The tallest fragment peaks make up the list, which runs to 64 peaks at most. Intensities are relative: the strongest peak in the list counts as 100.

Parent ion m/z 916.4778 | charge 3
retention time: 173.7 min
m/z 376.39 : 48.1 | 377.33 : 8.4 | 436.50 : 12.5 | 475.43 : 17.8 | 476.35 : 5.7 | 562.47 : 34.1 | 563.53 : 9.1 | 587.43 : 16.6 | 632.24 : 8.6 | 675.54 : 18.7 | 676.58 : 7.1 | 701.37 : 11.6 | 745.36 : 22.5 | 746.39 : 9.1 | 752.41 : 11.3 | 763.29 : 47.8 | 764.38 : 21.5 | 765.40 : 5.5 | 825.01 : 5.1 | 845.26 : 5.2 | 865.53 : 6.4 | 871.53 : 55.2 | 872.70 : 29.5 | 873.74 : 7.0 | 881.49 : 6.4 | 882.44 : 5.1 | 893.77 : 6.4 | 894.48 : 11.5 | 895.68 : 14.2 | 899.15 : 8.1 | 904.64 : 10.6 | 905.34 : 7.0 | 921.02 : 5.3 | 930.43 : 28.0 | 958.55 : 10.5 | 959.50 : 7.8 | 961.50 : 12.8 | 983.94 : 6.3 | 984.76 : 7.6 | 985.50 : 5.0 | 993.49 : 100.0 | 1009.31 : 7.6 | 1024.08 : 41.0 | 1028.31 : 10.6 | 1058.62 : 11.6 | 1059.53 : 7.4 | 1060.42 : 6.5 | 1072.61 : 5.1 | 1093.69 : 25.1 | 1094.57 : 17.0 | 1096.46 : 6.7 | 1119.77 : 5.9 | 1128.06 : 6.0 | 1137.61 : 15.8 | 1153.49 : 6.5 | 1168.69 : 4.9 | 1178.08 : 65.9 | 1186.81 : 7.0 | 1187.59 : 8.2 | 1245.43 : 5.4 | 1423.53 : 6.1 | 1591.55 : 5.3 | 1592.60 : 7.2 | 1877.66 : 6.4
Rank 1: LSDSQTMPTPWLAEMTSPVISVK(tmt) [0.99]
Precursor mass error: -0.3 ppm | Intensity explained: 60% | Bonds covered: 10 of 22 | Protein's organism: Mus musculus | Neutral mass: 2746.412 Da | Order not fixed by the main ion series: L1-T6, P8-T9, P10-W11, L12-T16, P18-V19
Peaks accounted for: 376.39 [y_1], 475.43 [y_2], 562.47 [y_3], 675.54 [y_4], 871.53 [y_6], 436.50 [y_6 2+], 958.55 [y_7], 752.41 [y_12 2+], 894.48 [y_14 2+], 993.49 [y_16 2+], 632.24 [b_6], 763.29 [b_7], 961.50 [b_9], 895.68 [b_16 2+], 1093.69 [b_20 2+], 1186.81 [b_22 2+], 745.36 [b_7-H2O], 1028.31 [b_19-H2O 2+], 1128.06 [b_21-H2O 2+], 1058.62 [b_10 or y_17 2+], 377.33 [y_1 M+1], 476.35 [y_2 M+1], 563.53 [y_3 M+1], 676.58 [y_4 M+1], 764.38 [b_7 M+1], 872.70 [y_6 M+1], 959.50 [y_7 M+1]

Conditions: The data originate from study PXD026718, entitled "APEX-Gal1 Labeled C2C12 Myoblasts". This sample is of Mus musculus origin. The study looks for cell-surface interaction partners of the glycan binding protein galectin-1 in mouse myoblasts, since these interactions influence myogenic differentiation. A proximity labeling (APEX) galectin-1 construct biotinylated nearby proteins, which were enriched on streptavidin and quantified by TMT-multiplexed LC-MS/MS. Digestion enzyme: trypsin. Spectra were recorded on Orbitrap Fusion using CID fragmentation. The fragment scans are low resolution (about ±0.5 m/z).